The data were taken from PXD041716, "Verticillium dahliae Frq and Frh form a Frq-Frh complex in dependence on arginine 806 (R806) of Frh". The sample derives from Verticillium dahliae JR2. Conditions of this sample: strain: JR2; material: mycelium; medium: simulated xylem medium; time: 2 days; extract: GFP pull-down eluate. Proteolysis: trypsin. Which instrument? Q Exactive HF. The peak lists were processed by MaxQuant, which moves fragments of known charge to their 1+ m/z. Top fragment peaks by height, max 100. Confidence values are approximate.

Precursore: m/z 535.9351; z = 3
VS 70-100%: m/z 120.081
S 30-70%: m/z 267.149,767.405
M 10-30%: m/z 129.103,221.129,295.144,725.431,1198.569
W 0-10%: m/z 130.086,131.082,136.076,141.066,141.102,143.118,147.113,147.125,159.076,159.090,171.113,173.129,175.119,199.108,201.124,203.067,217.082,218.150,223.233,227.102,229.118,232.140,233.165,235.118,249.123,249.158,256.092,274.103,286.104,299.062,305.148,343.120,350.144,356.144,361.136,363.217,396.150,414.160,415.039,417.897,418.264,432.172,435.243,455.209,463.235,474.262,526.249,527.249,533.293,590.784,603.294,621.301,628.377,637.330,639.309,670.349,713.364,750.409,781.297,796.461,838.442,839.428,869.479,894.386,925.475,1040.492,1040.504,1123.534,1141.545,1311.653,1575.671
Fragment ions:
147.113,y1 +K
218.150,y2 +A
418.264,y4 +IS
533.293,y5 +D
267.149,y5^2
670.349,y6 +H
767.405,y7 +P
838.442,y8 +A
925.475,y9 +S
1040.504,y10 +D
1141.545,y11 +T
1198.569,y12 +G
1311.653,y13 +L
295.144,b2 +FF
129.103,y1-H2O
130.086,y1-NH3
201.124,y2-NH3
1123.534,y11-H2O
590.784,y12-H2O^2
131.082,internal-GT-CO
141.066,internal-GT-H2O
143.118,internal-LG-CO
159.076,internal-GT
171.113,internal-LG
203.067,internal-DS
217.082,internal-TD
229.118,internal-DI
235.118,internal-PH
256.092,internal-GTD-H2O
274.103,internal-GTD
350.144,internal-PHD
361.136,internal-GTDS
621.301,internal-PHDISA
120.081,immonium F
Matches: {"FFLGTDSAPHDISAK": "99%"}
Share of listed intensity explained: 73% | Source protein: dihydroorotase (BJF96_g4470, A0A2J8CJX2) | Location: 239-253 | Organism: Verticillium dahliae | Precursor neutral mass: 1604.783 Da | Residues whose order the peaks leave open: I12-S13